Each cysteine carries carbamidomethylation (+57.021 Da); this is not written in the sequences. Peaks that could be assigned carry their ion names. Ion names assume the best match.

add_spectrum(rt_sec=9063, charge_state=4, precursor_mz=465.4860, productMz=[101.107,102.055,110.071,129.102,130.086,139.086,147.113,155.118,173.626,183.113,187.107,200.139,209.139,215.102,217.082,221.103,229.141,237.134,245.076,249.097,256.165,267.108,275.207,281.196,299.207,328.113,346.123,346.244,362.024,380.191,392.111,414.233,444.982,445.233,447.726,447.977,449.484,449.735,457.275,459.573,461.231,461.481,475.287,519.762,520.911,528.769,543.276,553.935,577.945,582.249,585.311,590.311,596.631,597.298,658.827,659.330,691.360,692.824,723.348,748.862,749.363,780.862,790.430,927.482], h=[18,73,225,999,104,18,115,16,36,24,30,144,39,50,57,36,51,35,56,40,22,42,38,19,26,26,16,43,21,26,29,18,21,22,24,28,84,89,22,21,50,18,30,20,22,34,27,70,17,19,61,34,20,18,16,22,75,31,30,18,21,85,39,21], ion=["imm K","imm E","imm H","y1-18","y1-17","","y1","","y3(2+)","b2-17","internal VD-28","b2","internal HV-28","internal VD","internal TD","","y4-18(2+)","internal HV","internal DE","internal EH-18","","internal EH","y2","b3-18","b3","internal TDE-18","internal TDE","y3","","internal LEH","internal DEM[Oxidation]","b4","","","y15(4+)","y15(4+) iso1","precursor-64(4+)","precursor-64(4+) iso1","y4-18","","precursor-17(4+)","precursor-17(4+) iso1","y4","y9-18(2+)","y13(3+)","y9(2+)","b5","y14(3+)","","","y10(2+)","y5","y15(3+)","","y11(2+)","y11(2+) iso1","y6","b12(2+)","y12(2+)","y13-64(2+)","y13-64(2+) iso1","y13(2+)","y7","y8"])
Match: AKVDEM[Oxidation]LEHVTDEAKK, very strong, 99%
Calculated monoisotopic mass: 1857.9142 Da; Mass error: +0.4 ppm; Explained intensity: 94%; Bonds covered: 15 of 15; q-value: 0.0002; Neutral mass: 1857.915 Da; Residues whose order the peaks leave open: none

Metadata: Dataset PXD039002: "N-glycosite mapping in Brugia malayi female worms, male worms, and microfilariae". Sample origin: Brugia malayi. Recorded for this sample: material: whole worms; time: adult male; treatment: PNGase F deglycosylation in 18O water; extract: total tryptic peptides (no enrichment). The protein sample was treated with trypsin for digestion. Instrument used: Q Exactive.